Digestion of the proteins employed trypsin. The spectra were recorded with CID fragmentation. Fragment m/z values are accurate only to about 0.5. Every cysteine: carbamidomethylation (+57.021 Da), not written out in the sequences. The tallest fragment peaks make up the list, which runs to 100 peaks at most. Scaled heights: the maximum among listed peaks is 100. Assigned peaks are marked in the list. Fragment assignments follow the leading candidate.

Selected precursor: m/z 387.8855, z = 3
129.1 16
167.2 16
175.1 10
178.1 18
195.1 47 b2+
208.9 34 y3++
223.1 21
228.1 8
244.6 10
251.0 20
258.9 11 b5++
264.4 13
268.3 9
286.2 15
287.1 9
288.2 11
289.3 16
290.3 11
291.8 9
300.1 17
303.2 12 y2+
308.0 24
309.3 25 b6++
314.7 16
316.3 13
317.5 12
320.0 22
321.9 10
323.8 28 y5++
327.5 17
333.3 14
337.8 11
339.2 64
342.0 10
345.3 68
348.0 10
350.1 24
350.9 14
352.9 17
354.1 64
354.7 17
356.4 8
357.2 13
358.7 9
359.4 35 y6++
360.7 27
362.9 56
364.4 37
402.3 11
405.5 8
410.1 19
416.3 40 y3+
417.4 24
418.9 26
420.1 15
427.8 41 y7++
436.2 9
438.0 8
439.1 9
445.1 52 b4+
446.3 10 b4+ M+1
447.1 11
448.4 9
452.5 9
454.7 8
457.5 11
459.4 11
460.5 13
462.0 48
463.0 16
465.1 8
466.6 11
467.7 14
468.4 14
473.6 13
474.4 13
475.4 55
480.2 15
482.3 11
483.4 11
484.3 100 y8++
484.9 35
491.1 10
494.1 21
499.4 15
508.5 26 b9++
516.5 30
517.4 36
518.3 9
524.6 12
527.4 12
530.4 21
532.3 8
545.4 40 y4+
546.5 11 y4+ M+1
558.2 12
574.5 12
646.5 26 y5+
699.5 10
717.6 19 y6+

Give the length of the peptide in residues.
Length: 10 residues.

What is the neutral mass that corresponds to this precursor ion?
1160.635 Da, the result of (m/z minus 1.00728) times 3.

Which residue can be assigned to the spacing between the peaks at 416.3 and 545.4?
Observed 129.1, residue mass 129.0, matched to glutamate (E).

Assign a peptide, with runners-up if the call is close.
- GHIHATEIRK 99%

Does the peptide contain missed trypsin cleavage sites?
No cut occurred after R9, so the count is 1.